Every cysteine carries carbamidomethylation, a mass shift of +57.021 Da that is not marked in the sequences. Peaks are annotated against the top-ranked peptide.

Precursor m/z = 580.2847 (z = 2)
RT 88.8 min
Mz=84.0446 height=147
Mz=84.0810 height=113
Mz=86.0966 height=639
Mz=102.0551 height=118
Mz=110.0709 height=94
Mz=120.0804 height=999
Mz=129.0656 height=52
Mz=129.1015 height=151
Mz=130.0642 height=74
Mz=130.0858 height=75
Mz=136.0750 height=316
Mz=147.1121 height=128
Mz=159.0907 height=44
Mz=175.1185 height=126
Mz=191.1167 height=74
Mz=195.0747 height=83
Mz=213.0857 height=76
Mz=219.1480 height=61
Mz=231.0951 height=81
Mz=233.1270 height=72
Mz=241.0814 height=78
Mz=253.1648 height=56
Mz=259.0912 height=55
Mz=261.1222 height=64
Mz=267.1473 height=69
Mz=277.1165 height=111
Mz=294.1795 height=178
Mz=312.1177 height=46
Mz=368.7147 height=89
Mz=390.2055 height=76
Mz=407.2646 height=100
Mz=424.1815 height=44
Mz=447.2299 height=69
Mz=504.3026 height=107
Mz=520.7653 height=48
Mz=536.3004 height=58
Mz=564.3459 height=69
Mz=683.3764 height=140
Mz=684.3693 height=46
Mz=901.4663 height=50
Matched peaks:
y1: 147.11
y2: 294.18
y3: 407.26
y4: 536.30
y5: 683.38
y7: 901.47
b2: 259.09
y1-H2O: 129.10
y1-NH3: 130.09
b2-H2O: 241.08
b3-H2O: 312.12
a1: 102.06
a2: 231.10
int. FE: 277.12
int. FFE: 424.18
imm(E-H2O): 84.04
imm(K-NH3): 84.08
imm(L/I): 86.10
imm(F): 120.08
Proposed sequence: EEAFFELFK - 99%
Mods: none | Elemental formula: C57H78N10O16 | Monoisotopic mass: 1158.5597 Da | Error: -4.2 ppm | Backbone bonds with an ion: 6 of 8 | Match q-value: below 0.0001 | Protein: Phosphate transport regulator (NITMOv2_0712, A0A0K2G864) | Protein positions: 8-16 | Taxon: Nitrospira moscoviensis

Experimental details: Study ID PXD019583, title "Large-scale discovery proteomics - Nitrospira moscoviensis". The sample was sourced from Nitrospira moscoviensis. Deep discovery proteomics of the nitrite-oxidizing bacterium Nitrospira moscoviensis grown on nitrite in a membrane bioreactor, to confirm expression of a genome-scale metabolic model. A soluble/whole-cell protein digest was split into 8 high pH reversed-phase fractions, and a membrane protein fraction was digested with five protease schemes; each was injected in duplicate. Recorded for this sample: run type: fraction series; strain: M-1; genome: NZ_CP011801.1; material: cells; medium: NOB mineral salts medium with nitrite; setting: membrane bioreactor, steady state; extract: soluble protein fraction, high pH reversed-phase fractionated; fraction: high pH fraction 6. The sample was digested using trypsin. Data were collected on Q Exactive.